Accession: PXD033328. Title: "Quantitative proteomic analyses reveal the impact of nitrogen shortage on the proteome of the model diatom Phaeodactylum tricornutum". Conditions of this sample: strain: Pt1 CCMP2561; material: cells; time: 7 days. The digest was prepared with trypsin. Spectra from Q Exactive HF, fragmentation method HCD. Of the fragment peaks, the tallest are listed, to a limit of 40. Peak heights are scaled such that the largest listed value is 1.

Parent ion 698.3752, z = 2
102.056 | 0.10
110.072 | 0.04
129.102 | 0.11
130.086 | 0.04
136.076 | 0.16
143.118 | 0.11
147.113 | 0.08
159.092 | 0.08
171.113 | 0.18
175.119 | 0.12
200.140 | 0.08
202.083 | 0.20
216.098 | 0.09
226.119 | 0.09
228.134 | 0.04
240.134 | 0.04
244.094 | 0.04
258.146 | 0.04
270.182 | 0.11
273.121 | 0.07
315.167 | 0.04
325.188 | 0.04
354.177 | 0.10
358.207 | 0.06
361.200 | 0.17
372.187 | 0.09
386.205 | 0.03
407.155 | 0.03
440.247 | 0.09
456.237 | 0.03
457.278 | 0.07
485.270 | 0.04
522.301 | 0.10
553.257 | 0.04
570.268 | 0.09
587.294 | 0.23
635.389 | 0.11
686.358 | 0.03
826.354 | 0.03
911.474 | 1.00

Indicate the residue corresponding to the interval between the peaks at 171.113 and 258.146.
Gap of 87.033 observed, consistent with residue mass 87.032 for serine (S).

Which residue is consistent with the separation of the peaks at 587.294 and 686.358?
That is a gap of 99.064, so it matches valine (V) (residue mass 99.068).

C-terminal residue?
Arginine, written R.

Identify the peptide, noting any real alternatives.
- VASNIPQVPEWR, 99%

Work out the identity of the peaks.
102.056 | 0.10 immonium E
110.072 | 0.04 unknown
129.102 | 0.11 unknown
130.086 | 0.04 unknown
136.076 | 0.16 unknown
143.118 | 0.11 a2
147.113 | 0.08 unknown
159.092 | 0.08 immonium W
171.113 | 0.18 b2
175.119 | 0.12 y1
200.140 | 0.08 int. NI-CO
202.083 | 0.20 int. SN
216.098 | 0.09 unknown
226.119 | 0.09 int. PQ
228.134 | 0.04 int. NI
240.134 | 0.04 b3-H2O
244.094 | 0.04 unknown
258.146 | 0.04 b3
270.182 | 0.11 unknown
273.121 | 0.07 int. ASN
315.167 | 0.04 int. SNI
325.188 | 0.04 int. NIP
354.177 | 0.10 b4-H2O
358.207 | 0.06 unknown
361.200 | 0.17 y2
372.187 | 0.09 b4
386.205 | 0.03 int. ASNI
407.155 | 0.03 unknown
440.247 | 0.09 unknown
456.237 | 0.03 y7²⁺
457.278 | 0.07 a5
485.270 | 0.04 b5
522.301 | 0.10 unknown
553.257 | 0.04 unknown
570.268 | 0.09 y4-NH3
587.294 | 0.23 y4
635.389 | 0.11 unknown
686.358 | 0.03 y5
826.354 | 0.03 unknown
911.474 | 1.00 y7

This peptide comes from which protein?
Uncharacterized protein (PHATRDRAFT_50156, B7GD51), residues 120 to 131.

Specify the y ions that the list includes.
y1, y2, y4, y5 and y7.